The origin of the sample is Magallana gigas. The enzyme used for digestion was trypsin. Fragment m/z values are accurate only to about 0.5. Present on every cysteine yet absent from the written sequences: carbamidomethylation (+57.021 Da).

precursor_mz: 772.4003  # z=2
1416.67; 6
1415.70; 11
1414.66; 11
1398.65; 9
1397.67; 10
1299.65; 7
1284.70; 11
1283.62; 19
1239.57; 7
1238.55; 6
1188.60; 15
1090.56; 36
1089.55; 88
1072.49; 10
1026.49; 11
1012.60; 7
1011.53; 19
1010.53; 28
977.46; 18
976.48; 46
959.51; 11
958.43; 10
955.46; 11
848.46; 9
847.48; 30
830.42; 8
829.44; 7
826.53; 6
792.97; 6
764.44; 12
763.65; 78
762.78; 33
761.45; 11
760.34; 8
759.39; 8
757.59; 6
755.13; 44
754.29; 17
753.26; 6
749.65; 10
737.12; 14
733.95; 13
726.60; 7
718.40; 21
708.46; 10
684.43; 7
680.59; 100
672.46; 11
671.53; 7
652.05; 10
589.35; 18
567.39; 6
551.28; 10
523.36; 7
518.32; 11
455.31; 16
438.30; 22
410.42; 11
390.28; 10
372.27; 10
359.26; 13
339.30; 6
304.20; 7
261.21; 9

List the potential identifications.
ALGNVLEEEAKENK [secure]

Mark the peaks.
y2 261.21
y3 390.28
y4 518.32
y5 589.35
y6 718.40
y7 847.48
y8 976.48
y9 1089.55
y10 1188.60
y11++ 652.05
y12++ 680.59
y13++ 737.12
b5 455.31
b8 826.53
b9 955.46
b10 1026.49
b12 1283.62
b13 1397.67
y3-H2O 372.27
y7-H2O 829.44
y7-NH3 830.42
y8-H2O 958.43
y8-NH3 959.51
y9-NH3 1072.49
y12-H2O++ 671.53
b4-NH3 339.30
b5-NH3 438.30
b6-NH3 551.28
prec-H2O++ 763.65
y7 M+1 848.46
y8 M+1 977.46
y9 M+1 1090.56
b13 M+1 1398.65